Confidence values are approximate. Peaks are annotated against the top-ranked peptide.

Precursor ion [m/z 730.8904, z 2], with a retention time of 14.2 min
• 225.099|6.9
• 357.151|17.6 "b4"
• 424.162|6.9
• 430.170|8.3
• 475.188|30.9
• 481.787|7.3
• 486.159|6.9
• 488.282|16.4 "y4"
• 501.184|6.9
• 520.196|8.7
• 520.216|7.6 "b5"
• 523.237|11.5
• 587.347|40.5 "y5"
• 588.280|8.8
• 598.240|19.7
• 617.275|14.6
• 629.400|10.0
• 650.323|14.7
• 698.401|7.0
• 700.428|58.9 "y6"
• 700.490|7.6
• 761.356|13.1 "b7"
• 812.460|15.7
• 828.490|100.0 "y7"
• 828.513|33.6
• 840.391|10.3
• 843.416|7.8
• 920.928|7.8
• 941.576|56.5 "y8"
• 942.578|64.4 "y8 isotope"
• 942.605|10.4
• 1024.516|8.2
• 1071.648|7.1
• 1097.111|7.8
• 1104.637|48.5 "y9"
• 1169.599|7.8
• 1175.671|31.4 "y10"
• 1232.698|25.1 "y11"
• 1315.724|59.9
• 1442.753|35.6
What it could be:
#1 NNGAYLQLVEIAR (0.99)
Elemental formula: C64H105N19O20
Calculated mass: 1459.7783 Da
Matched intensity: 55%
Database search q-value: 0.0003
Neutral mass: 1459.766 Da
Stretches of unproven order: E10-R13

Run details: Digested with trypsin.